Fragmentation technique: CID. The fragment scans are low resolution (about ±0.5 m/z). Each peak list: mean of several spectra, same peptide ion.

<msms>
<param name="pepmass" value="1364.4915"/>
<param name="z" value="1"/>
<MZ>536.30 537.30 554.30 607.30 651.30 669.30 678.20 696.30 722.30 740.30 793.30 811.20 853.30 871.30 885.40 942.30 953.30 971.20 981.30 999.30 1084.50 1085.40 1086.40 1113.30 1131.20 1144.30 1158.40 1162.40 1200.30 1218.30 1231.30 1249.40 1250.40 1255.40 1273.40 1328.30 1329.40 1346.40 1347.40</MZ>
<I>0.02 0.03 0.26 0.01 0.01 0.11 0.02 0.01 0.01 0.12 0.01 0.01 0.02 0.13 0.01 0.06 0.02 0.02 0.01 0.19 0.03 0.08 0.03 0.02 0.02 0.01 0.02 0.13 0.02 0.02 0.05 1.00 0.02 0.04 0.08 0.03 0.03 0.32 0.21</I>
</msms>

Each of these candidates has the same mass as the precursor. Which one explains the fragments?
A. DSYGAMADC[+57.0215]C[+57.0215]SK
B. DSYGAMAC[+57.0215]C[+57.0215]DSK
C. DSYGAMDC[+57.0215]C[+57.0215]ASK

Select A (DSYGAMADC[+57.0215]C[+57.0215]SK).

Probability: 99%
Explained peaks: y4 at 554.30, y5 at 669.30, y6 at 740.30, y7 at 871.30, y8 at 942.30, y9 at 999.30, y10 at 1162.40, y11 at 1249.40, precursor-18 at 1346.40, y11 M+1 at 1250.40